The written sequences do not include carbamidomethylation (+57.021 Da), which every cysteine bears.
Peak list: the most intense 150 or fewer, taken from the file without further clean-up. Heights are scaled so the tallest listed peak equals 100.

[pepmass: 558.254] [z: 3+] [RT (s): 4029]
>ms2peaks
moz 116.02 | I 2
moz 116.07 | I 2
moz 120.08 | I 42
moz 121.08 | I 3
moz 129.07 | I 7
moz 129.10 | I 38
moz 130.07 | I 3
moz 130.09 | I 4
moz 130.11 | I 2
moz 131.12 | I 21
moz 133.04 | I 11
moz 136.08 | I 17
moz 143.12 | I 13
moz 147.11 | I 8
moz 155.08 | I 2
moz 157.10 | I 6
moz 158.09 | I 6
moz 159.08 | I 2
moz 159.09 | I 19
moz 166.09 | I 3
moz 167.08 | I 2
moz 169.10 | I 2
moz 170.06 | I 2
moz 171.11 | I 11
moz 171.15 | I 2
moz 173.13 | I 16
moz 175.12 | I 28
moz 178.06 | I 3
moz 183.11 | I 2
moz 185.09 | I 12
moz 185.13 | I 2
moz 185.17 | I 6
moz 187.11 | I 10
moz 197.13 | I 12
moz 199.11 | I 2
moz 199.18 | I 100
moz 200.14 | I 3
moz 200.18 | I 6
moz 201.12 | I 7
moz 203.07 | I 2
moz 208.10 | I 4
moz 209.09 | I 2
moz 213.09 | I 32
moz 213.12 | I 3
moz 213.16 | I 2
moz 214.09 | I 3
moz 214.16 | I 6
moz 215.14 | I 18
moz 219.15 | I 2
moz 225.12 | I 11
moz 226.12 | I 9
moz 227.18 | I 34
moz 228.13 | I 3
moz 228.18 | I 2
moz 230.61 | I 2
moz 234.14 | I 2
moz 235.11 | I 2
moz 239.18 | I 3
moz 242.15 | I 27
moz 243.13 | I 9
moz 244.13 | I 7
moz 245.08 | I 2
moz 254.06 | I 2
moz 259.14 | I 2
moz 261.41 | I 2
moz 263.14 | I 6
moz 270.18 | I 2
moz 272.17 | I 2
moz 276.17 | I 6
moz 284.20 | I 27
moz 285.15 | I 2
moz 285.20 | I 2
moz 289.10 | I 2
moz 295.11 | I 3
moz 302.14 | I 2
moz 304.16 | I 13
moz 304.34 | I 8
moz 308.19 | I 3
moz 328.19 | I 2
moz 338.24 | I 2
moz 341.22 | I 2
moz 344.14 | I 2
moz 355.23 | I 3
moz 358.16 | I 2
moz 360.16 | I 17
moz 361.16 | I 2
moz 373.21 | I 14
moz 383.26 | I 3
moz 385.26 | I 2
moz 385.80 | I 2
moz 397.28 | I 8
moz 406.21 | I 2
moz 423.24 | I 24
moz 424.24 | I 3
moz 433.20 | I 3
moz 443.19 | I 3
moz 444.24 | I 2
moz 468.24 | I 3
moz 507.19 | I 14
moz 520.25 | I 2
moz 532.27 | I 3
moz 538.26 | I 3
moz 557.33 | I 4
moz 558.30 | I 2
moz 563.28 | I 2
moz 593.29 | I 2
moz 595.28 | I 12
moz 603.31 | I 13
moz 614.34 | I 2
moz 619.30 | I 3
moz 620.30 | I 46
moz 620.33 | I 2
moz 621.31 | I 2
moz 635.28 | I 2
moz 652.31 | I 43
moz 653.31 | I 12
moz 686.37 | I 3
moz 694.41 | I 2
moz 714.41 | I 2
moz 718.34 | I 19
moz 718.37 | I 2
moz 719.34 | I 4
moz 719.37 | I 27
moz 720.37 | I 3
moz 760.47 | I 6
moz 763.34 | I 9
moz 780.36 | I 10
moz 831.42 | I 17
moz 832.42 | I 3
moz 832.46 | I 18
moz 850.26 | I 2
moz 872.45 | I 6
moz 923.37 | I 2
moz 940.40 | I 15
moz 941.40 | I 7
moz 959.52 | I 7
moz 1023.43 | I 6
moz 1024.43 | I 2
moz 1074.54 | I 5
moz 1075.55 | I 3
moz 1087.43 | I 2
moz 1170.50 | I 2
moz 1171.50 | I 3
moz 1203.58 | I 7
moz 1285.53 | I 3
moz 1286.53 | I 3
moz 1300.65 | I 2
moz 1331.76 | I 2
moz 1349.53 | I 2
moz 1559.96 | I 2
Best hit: IIPDFM[Oxidation]CQGGDFTR - 0.99
Modifications: oxidation on M6; Intensity explained: 37%; Bonds covered: 11 of 13; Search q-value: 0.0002; Measured neutral mass: 1671.740 Da; Order taken from the database: D4-F5
Fragment matches: 120.08 imm F, 121.08 imm F isotope, 133.04 imm C(cam), 158.09 y1-NH3, 175.12 y1, 199.18 a2, 200.18 a2 isotope, 227.18 b2, 228.18 b2 isotope, 259.14 y2-NH3, 276.17 y2, 360.16 PDF internal, 361.16 PDF internal isotope, 406.21 y3-NH3, 423.24 y3, 424.24 y3 isotope, 507.19 PDFM[Oxidation] internal, 520.25 y4-H2O, 538.26 y4, 595.28 y5, 635.28 y6-NH3, 652.31 y6, 653.31 y6 isotope, 763.34 y7-NH3, 780.36 y7, 923.37 y8-NH3, 940.40 y8, 941.40 y8 isotope, 1023.43 y9-CH4SO, 1024.43 y9-CH4SO isotope, 1087.43 y9, 1170.50 y10-CH4SO, 1171.50 y10-CH4SO isotope, 1285.53 y11-CH4SO, 1286.53 y11-CH4SO isotope, 1349.53 y11

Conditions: Peptides were generated by digestion with trypsin. Analysis was carried out on Q Exactive.